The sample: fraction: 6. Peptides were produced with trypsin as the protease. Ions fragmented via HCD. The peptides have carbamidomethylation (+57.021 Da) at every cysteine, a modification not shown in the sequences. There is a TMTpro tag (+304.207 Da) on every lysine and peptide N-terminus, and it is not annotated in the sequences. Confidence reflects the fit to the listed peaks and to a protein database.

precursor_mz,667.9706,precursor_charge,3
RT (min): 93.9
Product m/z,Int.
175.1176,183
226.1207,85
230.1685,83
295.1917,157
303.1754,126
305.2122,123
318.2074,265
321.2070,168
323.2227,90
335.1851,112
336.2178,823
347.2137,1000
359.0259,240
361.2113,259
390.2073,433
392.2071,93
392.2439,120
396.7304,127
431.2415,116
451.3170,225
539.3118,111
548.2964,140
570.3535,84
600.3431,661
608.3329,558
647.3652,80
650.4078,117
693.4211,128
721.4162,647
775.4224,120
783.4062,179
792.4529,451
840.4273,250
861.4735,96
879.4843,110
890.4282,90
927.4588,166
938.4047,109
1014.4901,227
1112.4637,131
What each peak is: 175.1176 y1, 303.1754 y2, 390.2073 y3, 600.3431 y5, 938.4047 y8, 1112.4637 y10, 392.2439 b1, 539.3118 b2, 890.4282 b5, 335.1851 y6-H3PO4++, 783.4062 y7-H3PO4, 392.2071 y7-H3PO4++, 840.4273 y8-H3PO4, 927.4588 y9-H3PO4, 1014.4901 y10-H3PO4, 608.3329 b3-H3PO4, 721.4162 b4-H3PO4, 792.4529 b5-H3PO4, 879.4843 b6-H3PO4, 305.2122 tag ion
Proposed sequence: SFS[Phospho]LASSGNS[Phospho]PISQR (confidence 0.99)
Modifications: phosphorylation on S3 and phosphorylation on S10
Theoretical neutral mass: 2000.8930 Da
Precursor mass error: -1.5 ppm
Backbone bonds with an ion: 8 of 14
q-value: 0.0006
Order taken from the database: S3-A5, G8-S10, P11-I12